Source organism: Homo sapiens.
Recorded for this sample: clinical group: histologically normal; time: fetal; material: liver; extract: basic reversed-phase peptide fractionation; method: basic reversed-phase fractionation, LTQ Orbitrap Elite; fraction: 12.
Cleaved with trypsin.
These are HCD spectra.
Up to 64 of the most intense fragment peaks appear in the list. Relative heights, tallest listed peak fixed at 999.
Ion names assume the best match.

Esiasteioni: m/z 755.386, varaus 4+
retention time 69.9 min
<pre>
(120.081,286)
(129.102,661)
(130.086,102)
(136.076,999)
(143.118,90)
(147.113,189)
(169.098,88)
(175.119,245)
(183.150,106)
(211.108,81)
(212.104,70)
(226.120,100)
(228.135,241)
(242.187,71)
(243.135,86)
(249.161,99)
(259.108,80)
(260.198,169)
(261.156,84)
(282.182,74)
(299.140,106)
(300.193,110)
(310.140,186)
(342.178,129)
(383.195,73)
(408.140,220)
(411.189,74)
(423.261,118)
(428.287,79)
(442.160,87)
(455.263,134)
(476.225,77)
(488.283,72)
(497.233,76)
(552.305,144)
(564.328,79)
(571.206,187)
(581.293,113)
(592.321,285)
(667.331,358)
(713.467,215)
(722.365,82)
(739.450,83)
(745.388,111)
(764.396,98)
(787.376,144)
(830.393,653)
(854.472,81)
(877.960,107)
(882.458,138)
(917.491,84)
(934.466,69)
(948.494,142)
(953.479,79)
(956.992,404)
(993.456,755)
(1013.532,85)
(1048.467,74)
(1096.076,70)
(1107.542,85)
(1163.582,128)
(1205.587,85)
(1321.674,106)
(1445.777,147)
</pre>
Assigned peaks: Imm-Y at 136.08; y7 at 993.46; y1-H2O at 129.10; y6 at 830.39; b18^2+ at 956.99; y5 at 667.33; b5 at 592.32; b2 at 228.14; int YDE at 408.14; y1 at 147.11; int YYDE at 571.21; int PPD at 310.14; y2 at 260.20; b13 at 1445.78; y13^2+ at 787.38; y4 at 552.31; b4 at 455.26; b3 at 342.18; y3 at 423.26; int PPDTGL at 581.29; b16^2+ at 877.96; y1-NH3 at 130.09; int YYD at 442.16; int IE at 243.14; b19^2+ at 1013.53; y21-NH3^2+ at 1205.59; b8 at 917.49; b2-NH3 at 211.11; a5 at 564.33; y7^2+ at 497.23; int PPDT at 411.19; y2-H2O at 242.19
Interpretation: VQNIHPVESAKIEPPDTGLYYDEYLK
Estimated confidence: 99%
Protein: Nucleobindin-2 (NUCB2, P80303)
Location: 34-59
Taxon: Homo sapiens
Measured neutral mass: 3017.515 Da